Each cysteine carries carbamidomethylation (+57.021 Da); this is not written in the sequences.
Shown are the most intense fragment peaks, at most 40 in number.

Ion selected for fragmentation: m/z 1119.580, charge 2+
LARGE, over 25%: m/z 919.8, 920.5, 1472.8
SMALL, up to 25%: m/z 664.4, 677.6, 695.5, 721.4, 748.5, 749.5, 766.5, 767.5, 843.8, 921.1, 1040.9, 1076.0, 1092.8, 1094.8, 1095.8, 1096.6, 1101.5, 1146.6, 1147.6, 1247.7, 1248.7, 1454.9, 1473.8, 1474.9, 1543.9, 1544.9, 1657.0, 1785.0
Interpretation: ASPVVQLAPQTPEQQAAFAER
Assignment confidence: 90%
Not ruled out: n/a
Molecular formula: C98H156N28O32; Calculated monoisotopic mass: 2237.1440 Da; Intensity explained: 52%; From protein: HotDog ACOT-type domain-containing protein (CHLRE_01g037350v5, A0A2K3E750); Location: 294-314
Labelled peaks: y6 (664.4); b7 (695.5); b8-H2O (748.5); b8 (766.5); b8 isotope (767.5); y8 (920.5); y19++ (1040.9); b11 (1092.8); y10 (1146.6); y10 isotope (1147.6); y11 (1247.7); y11 isotope (1248.7); y13 (1472.8); y13 isotope (1473.8); y14 (1543.9); y14 isotope (1544.9); y15 (1657.0)

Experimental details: Sample from Chlamydomonas reinhardtii. Recorded for this sample: run type: fraction series; strain: UTEX 2337 (cell wall-less); material: whole cells; extract: nuclear extract (CelLytic PN kit); method: size exclusion fractionation (BioSep-SEC-s4000), Orbitrap Fusion; fraction: 27. The protease here was trypsin. MS2 resolution: low (0.5 m/z tolerance).